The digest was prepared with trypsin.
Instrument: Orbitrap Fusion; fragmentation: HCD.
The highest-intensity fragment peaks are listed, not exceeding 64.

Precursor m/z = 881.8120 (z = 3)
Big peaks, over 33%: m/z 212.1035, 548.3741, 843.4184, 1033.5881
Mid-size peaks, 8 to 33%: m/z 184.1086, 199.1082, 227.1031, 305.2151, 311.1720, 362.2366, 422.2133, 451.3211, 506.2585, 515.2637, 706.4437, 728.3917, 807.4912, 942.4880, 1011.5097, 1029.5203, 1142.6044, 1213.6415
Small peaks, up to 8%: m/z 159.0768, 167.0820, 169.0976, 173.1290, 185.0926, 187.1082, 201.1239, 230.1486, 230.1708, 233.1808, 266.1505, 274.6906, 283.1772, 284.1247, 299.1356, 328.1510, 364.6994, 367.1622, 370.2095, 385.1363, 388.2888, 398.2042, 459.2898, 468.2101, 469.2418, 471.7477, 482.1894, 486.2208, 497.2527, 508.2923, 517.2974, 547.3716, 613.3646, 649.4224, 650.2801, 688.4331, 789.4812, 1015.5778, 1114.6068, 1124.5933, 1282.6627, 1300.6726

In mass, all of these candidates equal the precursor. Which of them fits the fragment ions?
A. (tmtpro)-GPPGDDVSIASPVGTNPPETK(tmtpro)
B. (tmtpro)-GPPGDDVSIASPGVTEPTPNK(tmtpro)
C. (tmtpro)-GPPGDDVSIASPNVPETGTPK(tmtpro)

Option C, (tmtpro)-GPPGDDVSIASPNVPETGTPK(tmtpro). Series b and y, matched ions: 11 for A, 11 for B and 18 for C.

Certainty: 99%
Annotated peaks: 159.0768 [int. AS], 167.0820 [int. SP-H2O], 169.0976 [int. VS-H2O], 173.1290 [int. SI-CO], 184.1086 [int. PN-CO], 185.0926 [int. SP], 187.1082 [int. VS], 199.1082 [int. TP], 201.1239 [int. SI], 212.1035 [int. PN], 227.1031 [int. PE], 274.6906 [y2++], 299.1356 [int. SPN], 305.2151 [tag ion], 311.1720 [int. PNV], 328.1510 [int. PET], 362.2366 [b1], 367.1622 [int. PPGD], 385.1363 [int. PGDD], 398.2042 [int. SPNV], 451.3211 [y1], 459.2898 [b2], 482.1894 [int. PPGDD], 486.2208 [int. PETGT], 508.2923 [y7-H2O++], 517.2974 [y7++], 548.3741 [y2], 613.3646 [b4], 649.4224 [y3], 688.4331 [y4-H2O], 706.4437 [y4], 728.3917 [b5], 789.4812 [y5-H2O], 807.4912 [y5], 843.4184 [b6], 942.4880 [b7], 1011.5097 [b8-H2O], 1015.5778 [y7-H2O], 1029.5203 [b8], 1033.5881 [y7], 1114.6068 [a9], 1124.5933 [b9-H2O], 1142.6044 [b9], 1213.6415 [b10], 1282.6627 [b11-H2O], 1300.6726 [b11]